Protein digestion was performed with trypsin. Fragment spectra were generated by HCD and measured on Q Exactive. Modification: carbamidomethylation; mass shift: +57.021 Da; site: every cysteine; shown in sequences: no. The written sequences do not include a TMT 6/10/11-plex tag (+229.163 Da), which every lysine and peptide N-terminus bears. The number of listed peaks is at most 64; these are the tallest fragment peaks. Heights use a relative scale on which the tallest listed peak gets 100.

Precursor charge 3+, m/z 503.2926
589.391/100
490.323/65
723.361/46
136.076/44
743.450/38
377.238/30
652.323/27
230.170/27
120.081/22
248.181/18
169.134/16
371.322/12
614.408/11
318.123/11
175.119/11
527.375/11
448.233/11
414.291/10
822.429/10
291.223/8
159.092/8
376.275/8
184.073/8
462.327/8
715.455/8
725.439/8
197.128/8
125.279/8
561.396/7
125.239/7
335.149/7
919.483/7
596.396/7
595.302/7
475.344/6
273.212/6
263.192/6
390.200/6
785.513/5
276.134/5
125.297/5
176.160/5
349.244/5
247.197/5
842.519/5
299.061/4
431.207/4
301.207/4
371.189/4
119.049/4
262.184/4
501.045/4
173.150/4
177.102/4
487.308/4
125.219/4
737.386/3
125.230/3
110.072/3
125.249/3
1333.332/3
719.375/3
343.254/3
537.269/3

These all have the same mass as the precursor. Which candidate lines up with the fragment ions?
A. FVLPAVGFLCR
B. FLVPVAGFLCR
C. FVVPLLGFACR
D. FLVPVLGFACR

Option B, FLVPVAGFLCR. Matched b and y fragment ions: 9 for A, 12 for B, 5 for C and 9 for D.

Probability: 99%
Marked peaks: 120.081 = imm(F); 169.134 = internal VP-28; 175.119 = y1; 197.128 = internal VP; 230.170 = cleaved tag; 276.134 = internal AGF; 318.123 = y2-17; 335.149 = y2; 349.244 = a1; 377.238 = b1; 431.207 = y3-17; 448.233 = y3; 462.327 = a2; 490.323 = b2; 561.396 = a3; 589.391 = b3; 595.302 = y4; 652.323 = y5; 723.361 = y6; 785.513 = b5; 822.429 = y7; 919.483 = y8